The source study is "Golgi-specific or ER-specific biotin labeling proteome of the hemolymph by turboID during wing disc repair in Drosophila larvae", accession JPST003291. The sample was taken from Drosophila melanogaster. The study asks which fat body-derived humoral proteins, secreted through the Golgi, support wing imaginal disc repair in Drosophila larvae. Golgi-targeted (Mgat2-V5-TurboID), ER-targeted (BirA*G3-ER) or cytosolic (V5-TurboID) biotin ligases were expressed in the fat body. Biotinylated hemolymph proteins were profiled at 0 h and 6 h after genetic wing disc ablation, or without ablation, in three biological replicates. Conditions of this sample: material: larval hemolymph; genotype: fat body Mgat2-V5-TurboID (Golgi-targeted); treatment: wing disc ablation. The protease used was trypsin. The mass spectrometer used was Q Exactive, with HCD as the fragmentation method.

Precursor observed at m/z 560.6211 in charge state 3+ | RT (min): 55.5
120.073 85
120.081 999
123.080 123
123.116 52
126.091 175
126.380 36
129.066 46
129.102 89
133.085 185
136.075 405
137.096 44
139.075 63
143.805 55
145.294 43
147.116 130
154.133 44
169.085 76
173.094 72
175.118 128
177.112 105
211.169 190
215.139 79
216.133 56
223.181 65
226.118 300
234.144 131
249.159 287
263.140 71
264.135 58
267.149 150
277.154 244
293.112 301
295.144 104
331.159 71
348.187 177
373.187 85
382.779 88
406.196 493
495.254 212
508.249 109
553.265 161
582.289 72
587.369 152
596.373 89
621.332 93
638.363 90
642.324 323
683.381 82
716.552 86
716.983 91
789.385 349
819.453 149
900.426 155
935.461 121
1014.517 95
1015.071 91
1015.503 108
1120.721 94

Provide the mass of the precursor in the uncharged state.
1678.841 Da [(m/z − 1.00728) × 3].

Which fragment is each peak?
  234.144 y2
  348.187 y3
  495.254 y4
  642.324 y5
  789.385 y6
  277.154 b2
  406.196 b3
  129.102 y1-18
  216.133 y2-18
  331.159 y3-17
  900.426 y7-17
  249.159 a2
  226.118 internal PQ
  267.149 internal FF-28
  293.112 internal YE
  295.144 internal FF
  373.187 internal FPQ
  553.265 internal YEIF
  120.081 imm. F
  136.075 imm. Y

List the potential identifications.
IYEIFPQFFFNSK (prob. 99%)

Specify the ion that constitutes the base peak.
The peak at m/z 120.081 is assigned to imm. F, which represents the immonium ion of phenylalanine.

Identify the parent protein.
Larval serum protein 1 beta chain (Lsp1beta, P11996), residues 160 to 172.

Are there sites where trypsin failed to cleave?
Missed sites: 0.

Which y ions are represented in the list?
y2, y3, y4, y5 and y6.